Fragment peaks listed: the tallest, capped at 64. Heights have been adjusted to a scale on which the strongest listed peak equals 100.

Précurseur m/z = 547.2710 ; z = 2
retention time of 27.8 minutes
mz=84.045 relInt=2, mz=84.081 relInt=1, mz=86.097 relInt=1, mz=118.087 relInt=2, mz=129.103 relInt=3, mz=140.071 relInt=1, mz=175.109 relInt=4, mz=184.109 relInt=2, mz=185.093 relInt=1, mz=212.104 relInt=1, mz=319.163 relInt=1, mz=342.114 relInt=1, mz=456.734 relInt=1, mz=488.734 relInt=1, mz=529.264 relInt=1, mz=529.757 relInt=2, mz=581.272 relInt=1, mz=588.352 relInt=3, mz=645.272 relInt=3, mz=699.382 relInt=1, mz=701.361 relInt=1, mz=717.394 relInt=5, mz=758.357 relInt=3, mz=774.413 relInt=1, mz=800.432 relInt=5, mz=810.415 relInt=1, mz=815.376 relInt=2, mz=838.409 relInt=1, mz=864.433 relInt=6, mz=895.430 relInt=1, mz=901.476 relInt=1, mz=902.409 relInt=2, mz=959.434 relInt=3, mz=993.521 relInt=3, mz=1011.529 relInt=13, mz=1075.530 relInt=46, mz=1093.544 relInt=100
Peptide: QTM[Oxidation]ERIGSGV, probability 99%
Bonds covered: 6 of 9; Observed mass: 1092.527 Da; Stretches of unproven order: Q1-T2, R5-I6, G7-S8
Marked peaks: 84.05 [imm E-H2O]; 86.10 [imm L/I]; 118.09 [y1+]; 175.11 [y2+]; 212.10 [b2-H2O+]; 319.16 [y4+]; 488.73 [b9++]; 588.35 [y6+]; 645.27 [b5-NH3+]; 699.38 [y7-H2O+]; 717.39 [y7+]; 758.36 [b6-NH3+]; 800.43 [y8-CH4SO+]; 815.38 [b7-NH3+]; 864.43 [y8+]; 901.48 [y9-CH4SO+]; 902.41 [b8-NH3+]; 959.43 [b9-NH3+]; 1093.54 [prec+]

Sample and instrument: Organism: Homo sapiens. Sample conditions: run type: fraction series; strain: SK-N-MC expressing HLA-A*02:01; material: cells; health: Ewing sarcoma; treatment: untreated; extract: HLA class I peptides (bb7.2 immunoprecipitation); fraction: 3. Protease: none. Mass spectrometer used: Orbitrap Fusion.